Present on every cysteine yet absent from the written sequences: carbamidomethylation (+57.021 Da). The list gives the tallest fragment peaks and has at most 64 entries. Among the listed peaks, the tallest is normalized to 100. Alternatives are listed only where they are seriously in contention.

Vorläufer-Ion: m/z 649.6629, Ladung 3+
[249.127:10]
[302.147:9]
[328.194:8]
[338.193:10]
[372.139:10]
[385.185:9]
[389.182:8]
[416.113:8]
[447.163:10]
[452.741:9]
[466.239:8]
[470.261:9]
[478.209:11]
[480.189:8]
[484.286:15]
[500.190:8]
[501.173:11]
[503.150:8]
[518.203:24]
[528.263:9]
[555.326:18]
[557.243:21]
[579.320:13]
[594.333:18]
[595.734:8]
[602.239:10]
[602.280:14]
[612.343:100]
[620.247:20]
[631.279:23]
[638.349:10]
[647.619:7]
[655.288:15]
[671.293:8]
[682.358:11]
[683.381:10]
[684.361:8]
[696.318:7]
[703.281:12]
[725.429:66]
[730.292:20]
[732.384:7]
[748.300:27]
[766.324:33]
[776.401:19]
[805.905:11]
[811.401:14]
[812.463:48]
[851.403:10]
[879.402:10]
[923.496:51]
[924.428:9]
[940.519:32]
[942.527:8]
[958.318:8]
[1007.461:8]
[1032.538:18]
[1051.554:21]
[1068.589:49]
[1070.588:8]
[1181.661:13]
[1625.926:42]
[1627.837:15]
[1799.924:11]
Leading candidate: FTACGTQIQQSLGASLHK [99%]
Monoisotopic mass: 1945.9680 Da; Error: -0.6 ppm; Share of listed intensity explained: 56%; Backbone bonds with an ion: 12 of 17; Residues the ladder does not order: G5-Q7, S15-K18
Fragment ions: b2 = 249.13 | b3-H2O = 302.15 | internal CGTQ = 447.16 | b4 = 480.19 | y4 = 484.29 | y5 = 555.33 | y6-H2O = 594.33 | y6 = 612.34 | b6-H2O = 620.25 | y7 = 725.43 | b7-H2O = 748.30 | b7 = 766.32 | y15-NH3^2+ = 805.91 | y8 = 812.46 | a8 = 851.40 | b8 = 879.40 | y9-NH3 = 923.50 | y9 = 940.52 | b9 = 1007.46 | y10-NH3 = 1051.55 | y10 = 1068.59 | y11 = 1181.66 | y15 = 1627.84 | y17 = 1799.92

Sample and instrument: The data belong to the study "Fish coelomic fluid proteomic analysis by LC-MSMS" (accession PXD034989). The proteins had been digested by trypsin. The experiment used timsTOF Pro as its mass spectrometer.